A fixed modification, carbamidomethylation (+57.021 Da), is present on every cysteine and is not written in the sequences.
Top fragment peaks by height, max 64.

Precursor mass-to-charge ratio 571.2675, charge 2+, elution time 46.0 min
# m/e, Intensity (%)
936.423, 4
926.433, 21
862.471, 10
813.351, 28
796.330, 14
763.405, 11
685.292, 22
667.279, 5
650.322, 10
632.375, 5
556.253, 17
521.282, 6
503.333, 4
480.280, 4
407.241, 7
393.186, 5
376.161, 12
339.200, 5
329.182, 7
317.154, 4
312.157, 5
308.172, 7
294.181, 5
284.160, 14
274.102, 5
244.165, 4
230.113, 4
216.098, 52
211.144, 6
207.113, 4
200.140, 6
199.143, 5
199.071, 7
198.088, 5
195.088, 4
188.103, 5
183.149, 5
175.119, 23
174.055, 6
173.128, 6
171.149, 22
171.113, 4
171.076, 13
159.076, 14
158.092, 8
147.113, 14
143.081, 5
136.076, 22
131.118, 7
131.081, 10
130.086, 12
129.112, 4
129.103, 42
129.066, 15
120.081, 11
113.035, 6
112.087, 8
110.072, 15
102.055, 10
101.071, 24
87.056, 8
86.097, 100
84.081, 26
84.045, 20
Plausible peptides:
1. TNIQEYW[Dioxidation]R	high
Calculated monoisotopic mass: 1140.5200 Da; Matched intensity: 54%; Bonds covered: 6 of 7; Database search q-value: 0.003; Measured neutral mass: 1140.520 Da
Fragment matches: 86.10 imm L/I, 216.10 b2, 813.35 y5, 101.07 imm Q, 175.12 y1, 136.08 imm Y, 685.29 y4, 926.43 y6, 84.05 imm E-H2O, 556.25 y3, 796.33 y5-NH3, 376.16 y2-NH3, 102.06 imm E, 158.09 y1-NH3, 87.06 imm N, 112.09 imm R-NH3, 199.07 b2-NH3, 329.18 b3, 667.28 y4-H2O, 312.16 b3-NH3, 198.09 b2-H2O, 393.19 y2, 188.10 a2, 129.11 imm R

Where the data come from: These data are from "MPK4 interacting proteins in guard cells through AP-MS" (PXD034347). Taxonomy: Arabidopsis thaliana. Conditions of this sample: treatment: bait: anti-FLAG immunoprecipitation; extract: anti-FLAG immunoprecipitate. The digesting enzyme was trypsin. How were the spectra acquired? On Q Exactive, using HCD.